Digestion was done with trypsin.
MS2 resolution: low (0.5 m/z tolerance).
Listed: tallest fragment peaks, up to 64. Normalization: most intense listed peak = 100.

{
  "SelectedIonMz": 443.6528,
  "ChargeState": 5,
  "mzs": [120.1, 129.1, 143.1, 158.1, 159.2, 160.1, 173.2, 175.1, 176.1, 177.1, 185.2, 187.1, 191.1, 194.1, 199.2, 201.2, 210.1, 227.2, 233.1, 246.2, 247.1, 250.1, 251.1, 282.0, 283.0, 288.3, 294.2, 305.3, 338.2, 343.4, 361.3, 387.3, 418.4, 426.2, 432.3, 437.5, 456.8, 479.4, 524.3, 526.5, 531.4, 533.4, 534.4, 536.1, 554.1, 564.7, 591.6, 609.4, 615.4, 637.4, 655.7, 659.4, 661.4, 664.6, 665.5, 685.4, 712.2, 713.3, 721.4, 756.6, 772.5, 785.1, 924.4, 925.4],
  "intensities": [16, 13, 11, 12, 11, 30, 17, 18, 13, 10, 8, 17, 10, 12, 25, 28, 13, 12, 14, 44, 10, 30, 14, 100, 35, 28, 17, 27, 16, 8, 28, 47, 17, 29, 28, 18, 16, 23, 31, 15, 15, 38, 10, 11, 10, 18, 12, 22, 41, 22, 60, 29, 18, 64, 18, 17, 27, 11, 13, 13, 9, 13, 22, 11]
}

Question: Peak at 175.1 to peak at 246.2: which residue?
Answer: Taking the difference yields 71.1, in agreement with alanine (A), residue mass 71.0.

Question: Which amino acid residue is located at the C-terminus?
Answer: R, arginine.

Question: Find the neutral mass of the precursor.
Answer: (m/z − 1.00728) × 5 = 2213.228 Da.

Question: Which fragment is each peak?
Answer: y1 +R (175.1) | y2 +A (246.2) | y3 +D (361.3) | y4 +A (432.3) | y5 +T (533.4) | b5 (591.6) | b12^2 (664.6) | b13^2 +I (721.4) | b15^2 +AG (785.1) | b12-H2O^2 (655.7) | b14^2 or y8-H2O (756.6) | y5 13C (534.4)

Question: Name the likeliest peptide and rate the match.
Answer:
  KILHVDNHIGISIAGLTADAR (99%)

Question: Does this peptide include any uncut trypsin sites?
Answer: 1 skipped, after K1.

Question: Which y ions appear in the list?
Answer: y1, y2, y3, y4 and y5.

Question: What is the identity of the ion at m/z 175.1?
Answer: mz=175.1; ion=y1; description=the last residue (R), charge 1+

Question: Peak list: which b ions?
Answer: b5, b12, b13 and b15.